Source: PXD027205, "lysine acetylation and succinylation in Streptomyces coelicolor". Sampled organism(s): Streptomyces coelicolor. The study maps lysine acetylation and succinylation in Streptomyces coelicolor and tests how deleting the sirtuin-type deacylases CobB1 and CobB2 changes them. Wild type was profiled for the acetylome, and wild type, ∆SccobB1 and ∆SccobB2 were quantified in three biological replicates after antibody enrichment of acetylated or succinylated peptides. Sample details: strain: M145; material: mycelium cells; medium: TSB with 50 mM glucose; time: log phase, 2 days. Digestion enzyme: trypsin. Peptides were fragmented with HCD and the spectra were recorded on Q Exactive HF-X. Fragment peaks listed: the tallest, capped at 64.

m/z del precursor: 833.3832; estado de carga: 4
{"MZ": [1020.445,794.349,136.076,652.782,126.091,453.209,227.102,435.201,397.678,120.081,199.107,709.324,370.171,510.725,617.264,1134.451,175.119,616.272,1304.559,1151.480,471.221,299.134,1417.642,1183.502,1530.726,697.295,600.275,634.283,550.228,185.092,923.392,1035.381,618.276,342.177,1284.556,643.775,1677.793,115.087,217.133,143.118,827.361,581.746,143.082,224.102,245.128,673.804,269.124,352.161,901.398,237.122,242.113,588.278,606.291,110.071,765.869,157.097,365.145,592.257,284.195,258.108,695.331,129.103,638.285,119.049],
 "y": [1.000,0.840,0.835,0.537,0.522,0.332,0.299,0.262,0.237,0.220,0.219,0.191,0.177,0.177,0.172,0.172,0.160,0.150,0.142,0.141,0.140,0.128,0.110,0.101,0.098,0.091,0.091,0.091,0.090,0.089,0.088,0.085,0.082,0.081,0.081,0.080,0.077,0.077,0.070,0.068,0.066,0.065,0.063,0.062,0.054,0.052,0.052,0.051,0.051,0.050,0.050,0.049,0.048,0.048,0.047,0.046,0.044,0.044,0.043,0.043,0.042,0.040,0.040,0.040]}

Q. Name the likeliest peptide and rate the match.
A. AADTC[+57.0215]TDHYVK[+42.0106]LLFPSGGATYPEPFDMER
How sure: 0.99

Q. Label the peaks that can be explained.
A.
110.071  immonium H
115.087  a2
120.081  immonium F
126.091  immonium K(ac)-NH3
136.076  immonium Y
143.082  b2
143.118  immonium K(ac)
157.097  internal PS-CO
175.119  y1
185.092  internal PS
199.107  internal PE-CO
217.133  internal FP-CO
224.102  internal PSG-H2O
227.102  internal PE
242.113  internal PSG
245.128  internal FP
258.108  b3
284.195  internal K[+42.0106]L
299.134  internal PSGG
370.171  internal PSGGA
397.678  y6(2+)
435.201  y3
471.221  internal PEPF
510.725  y8(2+)
550.228  y4
592.257  y9(2+)
643.775  b11-H2O(2+)
652.782  b11(2+)
697.295  y5
709.324  b12(2+)
765.869  b13(2+)
794.349  y6
827.361  y15(2+)
923.392  y7
1020.445  y8
1035.381  b9
1134.451  b10
1183.502  y9
1284.556  y10
1304.559  b11
1417.642  b12
1530.726  b13
1677.793  b14

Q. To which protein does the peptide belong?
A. FAD-binding FR-type domain-containing protein (SCO1623, Q9RJ78), residues 41 to 69.